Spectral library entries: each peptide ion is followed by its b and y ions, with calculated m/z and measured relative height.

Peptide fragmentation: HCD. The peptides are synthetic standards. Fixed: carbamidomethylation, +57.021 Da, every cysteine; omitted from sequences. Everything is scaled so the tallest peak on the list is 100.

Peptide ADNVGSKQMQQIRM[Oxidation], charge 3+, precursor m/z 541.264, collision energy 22
- 166.053/28 "y1"
- 187.071/5 "b2"
- 301.114/14 "b3"
- 322.154/2 "y2"
- 400.183/11 "b4"
- 411.702/1 "y6++"
- 435.238/2 "y3"
- 530.248/4 "b10++"
- 539.778/2 "y8++"
- 563.297/6 "y4"
- 583.294/6 "y9++"
- 611.805/100 "y10++"
- 661.339/14 "y11++"
- 691.356/2 "y5"
- 718.361/14 "y12++"
- 775.874/2 "y13++"
- 822.396/2 "y6"

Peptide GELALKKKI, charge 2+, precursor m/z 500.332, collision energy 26
- 132.102/7 "y1"
- 187.071/34 "b2"
- 260.197/28 "y2"
- 300.155/27 "b3"
- 350.758/9 "y6++"
- 371.193/22 "b4"
- 388.292/9 "y3"
- 407.300/64 "y7++"
- 434.784/100 "b8++"
- 471.821/9 "y8++"
- 484.277/11 "b5"
- 516.387/22 "y4"
- 629.471/27 "y5"
- 700.508/44 "y6"
- 740.466/12 "b7"
- 813.592/15 "y7"

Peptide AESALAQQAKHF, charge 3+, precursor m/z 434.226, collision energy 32
- 166.086/69 "y1"
- 201.087/89 "b2"
- 288.119/14 "b3"
- 303.145/100 "y2"
- 379.701/11 "y6++"
- 415.219/53 "y7++"
- 431.240/27 "y3"
- 471.761/36 "y8++"
- 502.277/35 "y4"
- 507.280/10 "y9++"
- 550.796/20 "y10++"
- 630.336/34 "y5"
- 758.394/33 "y6"
- 829.432/85 "y7"
- 942.516/18 "y8"

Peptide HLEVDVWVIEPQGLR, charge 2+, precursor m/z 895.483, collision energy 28
- 175.119/20 "y1"
- 251.150/100 "b2"
- 380.193/33 "b3"
- 479.261/34 "b4"
- 570.336/57 "y5"
- 594.288/35 "b5"
- 693.357/48 "b6"
- 699.378/33 "y6"
- 812.462/48 "y7"
- 879.436/24 "b7"
- 911.531/40 "y8"
- 978.504/25 "b8"
- 1091.588/22 "b9"
- 1097.610/83 "y9"
- 1196.679/32 "y10"
- 1220.631/22 "b10"
- 1311.706/55 "y11"
- 1410.774/40 "y12"
- 1539.817/90 "y13"
- 1652.901/16 "y14"

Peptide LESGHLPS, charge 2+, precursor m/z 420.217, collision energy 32
- 203.103/100 "y2"
- 243.134/35 "b2"
- 262.627/3 "b5++"
- 299.153/3 "y6++"
- 316.187/7 "y3"
- 453.246/4 "y4"
- 510.267/3 "y5"
- 524.246/99 "b5"
- 597.299/18 "y6"
- 637.330/8 "b6"
- 726.342/11 "y7"

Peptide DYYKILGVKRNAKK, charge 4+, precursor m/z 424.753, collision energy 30
- 147.113/36 "y1"
- 275.208/4 "y2"
- 279.098/18 "b2"
- 300.863/3 "y8+++"
- 338.557/5 "y9+++"
- 372.746/6 "y6++"
- 376.252/2 "y10+++"
- 418.950/17 "y11+++"
- 422.280/8 "y7++"
- 442.161/10 "b3"
- 450.791/87 "y8++"
- 460.288/2 "y4"
- 473.305/59 "y12+++"
- 507.333/66 "y9++"
- 517.300/6 "b13+++"
- 527.659/13 "y13+++"
- 540.808/1 "b9++"
- 563.875/100 "y10++"
- 570.256/6 "b4"
- 616.389/4 "y5"
- 627.922/29 "y11++"
- 683.340/14 "b5"
- 709.454/2 "y12++"
- 744.484/3 "y6"
- 900.574/5 "y8"

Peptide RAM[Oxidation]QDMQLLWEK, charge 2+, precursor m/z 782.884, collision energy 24
- 147.113/25 "y1"
- 276.155/43 "y2"
- 439.186/9 "b7++"
- 462.235/80 "y3"
- 495.728/27 "b8++"
- 552.270/27 "b9++"
- 575.319/23 "y4"
- 618.266/27 "b5"
- 645.310/26 "b10++"
- 688.403/9 "y5"
- 709.831/9 "b11++"
- 749.307/9 "b6"
- 877.365/20 "b7"
- 947.502/27 "y7"
- 990.450/38 "b8"
- 1103.534/100 "b9"
- 1289.613/41 "b10"
- 1418.656/28 "b11"

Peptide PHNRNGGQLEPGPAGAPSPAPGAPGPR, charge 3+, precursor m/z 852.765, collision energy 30
- 235.119/5 "b2"
- 326.182/8 "y7++"
- 410.227/10 "y9++"
- 426.246/7 "y4"
- 431.207/7 "b8++"
- 453.743/1 "y10++"
- 487.749/7 "b9++"
- 502.270/8 "y11++"
- 537.788/1 "y12++"
- 552.271/26 "b10++"
- 600.797/4 "b11++"
- 619.306/1 "b5"
- 629.308/12 "b12++"
- 650.344/9 "y15++"
- 651.357/23 "y7"
- 677.834/3 "b13++"
- 678.855/2 "y16++"
- 713.353/10 "b14++"
- 722.394/3 "y8"
- 727.381/47 "y17++"
- 733.349/5 "b7"
- 741.863/16 "b15++"
- 777.382/32 "b16++"
- 819.447/23 "y9"
- 825.908/1 "b17++"
- 861.407/5 "b8"
- 869.424/5 "b18++"
- 906.479/7 "y10"
- 953.469/1 "b20++"
- 974.492/7 "b9"
- 1003.532/100 "y11"
- 1074.569/6 "y12"
- 1103.534/61 "b10"
- 1131.591/15 "y13"
- 1161.589/3 "y25++"
- 1202.628/3 "y14"
- 1257.608/7 "b12"
- 1299.680/4 "y15"
- 1356.702/4 "y16"
- 1453.755/9 "y17"
- 1553.757/5 "b16"

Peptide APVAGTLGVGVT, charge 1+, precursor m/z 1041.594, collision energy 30
- 169.097/18 "b2"
- 268.166/100 "b3"
- 339.203/53 "b4"
- 396.224/62 "b5"
- 497.272/78 "b6"
- 545.329/16 "y6"
- 610.356/66 "b7"
- 667.377/74 "b8"
- 766.446/97 "b9"
- 823.467/57 "b10"
- 922.536/53 "b11"

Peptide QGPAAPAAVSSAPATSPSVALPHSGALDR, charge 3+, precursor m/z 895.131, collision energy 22
- 425.214/18 "b5"
- 426.720/2 "y8++"
- 660.357/4 "y13++"
- 754.397/2 "y15++"
- 763.410/4 "b9"
- 838.442/18 "y17++"
- 852.432/13 "y8"
- 873.960/7 "y18++"
- 917.476/4 "y19++"
- 960.992/16 "y20++"
- 1008.511/4 "b12"
- 1010.527/9 "y21++"
- 1046.045/7 "y22++"
- 1130.090/100 "y24++"
- 1165.609/4 "y25++"
- 1249.654/2 "y27++"
- 1319.707/4 "y13"

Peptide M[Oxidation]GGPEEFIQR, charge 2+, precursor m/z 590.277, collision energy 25
- 175.119/28 "y1"
- 205.064/86 "b2"
- 262.086/42 "b3"
- 303.178/40 "y2"
- 359.138/1 "b4"
- 416.262/27 "y3"
- 459.738/33 "y7++"
- 488.181/12 "b5"
- 488.248/32 "y8++"
- 516.759/2 "y9++"
- 563.330/52 "y4"
- 617.224/12 "b6"
- 692.373/38 "y5"
- 764.292/7 "b7"
- 821.415/8 "y6"
- 877.376/8 "b8"
- 918.468/100 "y7"
- 975.489/40 "y8"
- 1005.435/7 "b9"
- 1032.511/25 "y9"

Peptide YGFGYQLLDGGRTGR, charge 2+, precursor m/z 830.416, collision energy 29
- 175.119/9 "y1"
- 221.092/7 "b2"
- 232.140/4 "y2"
- 333.188/7 "y3"
- 368.160/4 "b3"
- 416.225/2 "y8++"
- 425.182/9 "b4"
- 472.767/2 "y9++"
- 536.797/3 "y10++"
- 588.245/6 "b5"
- 603.332/100 "y6"
- 618.328/4 "y11++"
- 646.839/12 "y12++"
- 716.304/9 "b6"
- 718.359/9 "y7"
- 720.373/13 "y13++"
- 748.884/11 "y14++"
- 829.388/8 "b7"
- 942.472/5 "b8"
- 944.527/4 "y9"
- 1057.499/25 "b9"
- 1072.586/2 "y10"
- 1327.643/4 "b12"
- 1485.712/4 "b14"